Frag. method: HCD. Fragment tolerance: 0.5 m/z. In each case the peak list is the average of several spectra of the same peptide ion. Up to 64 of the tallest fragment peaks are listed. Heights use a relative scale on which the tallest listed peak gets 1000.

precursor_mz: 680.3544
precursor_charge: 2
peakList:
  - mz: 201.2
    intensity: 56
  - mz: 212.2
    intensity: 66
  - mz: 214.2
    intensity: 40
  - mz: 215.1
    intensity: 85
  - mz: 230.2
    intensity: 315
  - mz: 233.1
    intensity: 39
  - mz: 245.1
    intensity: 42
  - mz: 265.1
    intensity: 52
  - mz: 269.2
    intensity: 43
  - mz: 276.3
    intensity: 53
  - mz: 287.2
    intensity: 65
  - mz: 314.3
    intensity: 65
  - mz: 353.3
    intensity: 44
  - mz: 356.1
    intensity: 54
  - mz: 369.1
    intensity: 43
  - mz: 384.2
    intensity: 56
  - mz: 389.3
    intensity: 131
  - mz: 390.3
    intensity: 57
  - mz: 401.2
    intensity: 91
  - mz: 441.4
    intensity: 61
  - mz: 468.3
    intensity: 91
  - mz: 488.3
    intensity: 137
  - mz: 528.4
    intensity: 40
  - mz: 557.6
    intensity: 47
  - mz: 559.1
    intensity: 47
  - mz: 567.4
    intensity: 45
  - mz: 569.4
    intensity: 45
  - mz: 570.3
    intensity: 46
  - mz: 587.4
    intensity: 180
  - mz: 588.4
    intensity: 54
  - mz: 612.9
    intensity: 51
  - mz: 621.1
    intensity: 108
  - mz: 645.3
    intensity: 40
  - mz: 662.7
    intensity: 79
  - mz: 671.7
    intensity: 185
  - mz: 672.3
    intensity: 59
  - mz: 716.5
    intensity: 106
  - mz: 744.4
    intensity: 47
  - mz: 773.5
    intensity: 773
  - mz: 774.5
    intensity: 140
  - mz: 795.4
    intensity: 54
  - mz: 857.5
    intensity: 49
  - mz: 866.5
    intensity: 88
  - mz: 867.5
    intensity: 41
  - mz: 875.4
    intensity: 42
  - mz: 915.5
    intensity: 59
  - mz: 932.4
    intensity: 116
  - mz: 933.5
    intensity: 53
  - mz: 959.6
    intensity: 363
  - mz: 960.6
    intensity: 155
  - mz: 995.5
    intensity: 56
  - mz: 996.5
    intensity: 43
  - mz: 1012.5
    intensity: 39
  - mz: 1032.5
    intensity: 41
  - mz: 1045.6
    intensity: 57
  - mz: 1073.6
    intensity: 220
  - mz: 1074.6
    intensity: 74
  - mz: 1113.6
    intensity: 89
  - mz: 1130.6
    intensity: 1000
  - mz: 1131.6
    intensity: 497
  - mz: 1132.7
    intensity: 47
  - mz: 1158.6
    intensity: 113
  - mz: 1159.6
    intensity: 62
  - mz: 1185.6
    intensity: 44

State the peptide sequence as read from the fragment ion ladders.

The neutral mass is 1358.694 Da for the 2+ precursor at m/z 680.3544.

Reading the y ions from the C-terminus, with water plus a proton (19.018) as the start:
y2 276.3: +257.3 = maybe A + W, or E + K/Q, or R + T; order not shown
y3 389.3: +113.0 = L/I
y4 488.3: +99.0 = V
y6 716.5: +228.2 = maybe D + L/I, or E + V, or M + P, or N + N; order not shown
y7 773.5: +57.0 = G
y8 959.6: +186.1 = W
y9 1073.6: +114.0 = N
y10 1130.6: +57.0 = G
Step from the final y ion to the whole peptide (MH+): 229.1 = maybe D + N, or K/Q + T; order not shown

b series, read from the N-terminus, starting from a proton (1.007):
b2 230.2: +229.2 = maybe D + N, or K/Q + T; order not shown
b3 287.2: +57.0 = G
b4 401.2: +114.0 = N
b 1185.6: +784.4 = a gap of unknown composition
MH+ - H2O - last b ion: 156.1 = R

Between the cleavages of b 1185.6 and y 276.3, by the precursor mass: 101.2 = T

Combined: {229.2}GNWG{228.2}VLTR. These steps give only the mass of each gap. Each L may be isoleucine.

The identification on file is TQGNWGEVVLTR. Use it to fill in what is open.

TQ accounts for the 229.2 gap (calc. 229.106).
EV accounts for the 228.2 gap (calc. 228.111).
The peptide's calculated mass is 1358.694 Da.

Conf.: 0.99
Identified fragments:
y2 276.3
y3 389.3
y4 488.3
y6 716.5
y7 773.5
y8 959.6
y9 1073.6
y10 1130.6
b2 230.2
b3 287.2
b4 401.2
b11 1185.6
y10-NH3 1113.6
y11-H2O 2+ 621.1
b2-H2O 212.2
b3-H2O 269.2
b4-NH3 384.2
b5-NH3 570.3
y5 or b5 587.4
precursor-H2O 2+ 671.7
y7 isotope 774.5
y8 isotope 960.6
y9 isotope 1074.6
y10 isotope 1131.6